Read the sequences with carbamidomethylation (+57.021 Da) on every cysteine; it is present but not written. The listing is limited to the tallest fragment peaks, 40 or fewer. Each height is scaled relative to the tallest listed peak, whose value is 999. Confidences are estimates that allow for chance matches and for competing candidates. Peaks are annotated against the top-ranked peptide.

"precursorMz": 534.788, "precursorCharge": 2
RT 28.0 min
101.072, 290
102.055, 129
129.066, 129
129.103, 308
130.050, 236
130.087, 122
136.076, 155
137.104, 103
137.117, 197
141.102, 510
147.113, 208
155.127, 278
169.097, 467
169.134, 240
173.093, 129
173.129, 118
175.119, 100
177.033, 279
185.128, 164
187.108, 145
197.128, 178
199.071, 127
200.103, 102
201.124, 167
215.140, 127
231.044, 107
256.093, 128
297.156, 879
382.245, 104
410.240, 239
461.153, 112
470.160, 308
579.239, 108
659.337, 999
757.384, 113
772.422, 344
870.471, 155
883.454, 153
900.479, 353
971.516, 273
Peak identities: y1 147.113, y6 659.337, y7 772.422, y8 900.479, y9 971.516, b2 169.097, b3 297.156, b4 410.240, y1-H2O 129.103, y1-NH3 130.087, y8-NH3 883.454, a2 141.102, a4 382.245, internal-AQ 200.103, imm. Q 101.072, imm. E 102.055
Candidates:
1. PAQLPEQASK (99%)
Modifications: none; Molecular formula: C46H77N13O16; Explained intensity: 58%; Bond coverage: 5 of 9; Taxon: Homo sapiens; Observed mass: 1067.561 Da; Order not shown by the fragments: P5-S9

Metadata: Sample origin: Homo sapiens. Sample details: material: cells; strain: 143B.TK- and its rho0 derivative (mixed); method: SILAC labelling, Q Exactive; silac mix: rho0 cells versus parental 143B.TK- cells. The technique used to fragment the peptides was HCD.